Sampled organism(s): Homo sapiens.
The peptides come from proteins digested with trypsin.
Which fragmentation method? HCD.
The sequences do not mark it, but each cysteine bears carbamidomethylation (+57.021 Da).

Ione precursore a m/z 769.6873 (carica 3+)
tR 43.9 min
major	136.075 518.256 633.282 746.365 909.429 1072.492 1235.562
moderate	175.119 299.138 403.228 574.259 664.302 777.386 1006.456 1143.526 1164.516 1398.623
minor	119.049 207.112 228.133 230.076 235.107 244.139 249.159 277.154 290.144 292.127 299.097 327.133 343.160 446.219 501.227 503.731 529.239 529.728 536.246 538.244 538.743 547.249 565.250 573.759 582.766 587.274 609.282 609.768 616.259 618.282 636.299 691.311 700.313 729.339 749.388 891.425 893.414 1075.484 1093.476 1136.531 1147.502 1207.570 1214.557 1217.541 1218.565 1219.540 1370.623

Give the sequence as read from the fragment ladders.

The precursor is at m/z 769.6873, its charge is 3+, and its neutral mass is 2306.040 Da.

y ladder, starting at 19.018 for water plus a proton, read from the C-terminus:
y1 175.119: +156.101 = R
y2 290.144: +115.025 = D
y3 403.228: +113.084 = L/I
y4 518.256: +115.028 = D
y5 633.282: +115.026 = possibly D
y6 746.365: +113.083 = L/I
y7 909.429: +163.064 = Y
y8 1072.492: +163.063 = Y
y9 1143.526: +71.034 = A
y10 1214.557: +71.031 = A
MH+ exceeds the last y ion by 1092.49, corresponding to an open gap

b ladder, starting at 1.007 for a proton, read from the N-terminus:
b2 244.139: +243.132 = a gap (could be D + K, or R + S, in either order)
b4 536.246: +292.107 = a gap (could be E + Y, in either order)
b5 664.302: +128.056 = Q
b6 777.386: +113.084 = L/I
b7 891.425: +114.039 = N
b8 1006.456: +115.031 = D
b9 1093.476: +87.020 = S
b10 1164.516: +71.040 = A
b11 1235.562: +71.046 = A
b12 1398.623: +163.061 = Y

The steps fix [gap 243.132][gap 292.107]QLNDSAAYYL[gap 115.026]DLDR, where a mass stands for residues that they leave open. Any L could be I.

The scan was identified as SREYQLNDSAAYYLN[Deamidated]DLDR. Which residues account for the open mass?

The gap of 243.132 is SR, calculated 243.133.
The gap of 292.107 is EY, calculated 292.106.
The gap of 115.026 is N[Deamidated], calculated 115.027.
Calculated mass 2306.045 Da; observed 2306.040 Da.

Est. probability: 99%
Peak identities:
136.075: immonium Y
175.119: y1
207.112: int(AY-CO)
228.133: int(LN)
230.076: int(ND)
235.107: int(AY)
244.139: b2
249.159: int(YL-CO)
277.154: int(YL)
290.144: y2
292.127: int(YQ)
299.138: int(YY-CO)
327.133: int(YY)
343.160: int(LND)
403.228: y3
446.219: b7^2
501.227: y4-NH3
503.731: b8^2
518.256: y4
536.246: b4
538.244: b9-H2O^2
538.743: b9-H2O^2 13C
547.249: b9^2
573.759: b10-H2O^2
574.259: b10-NH3^2
582.766: b10^2
609.282: b11-H2O^2
609.768: b11-NH3^2
616.259: y5-NH3
618.282: b11^2
633.282: y5
664.302: b5
729.339: y6-NH3
746.365: y6
749.388: a6
777.386: b6
891.425: b7
909.429: y7
1006.456: b8
1072.492: y8
1075.484: b9-H2O
1093.476: b9
1136.531: a10
1143.526: y9
1147.502: b10-NH3
1164.516: b10
1207.570: a11
1214.557: y10
1217.541: b11-H2O
1235.562: b11
1370.623: a12
1398.623: b12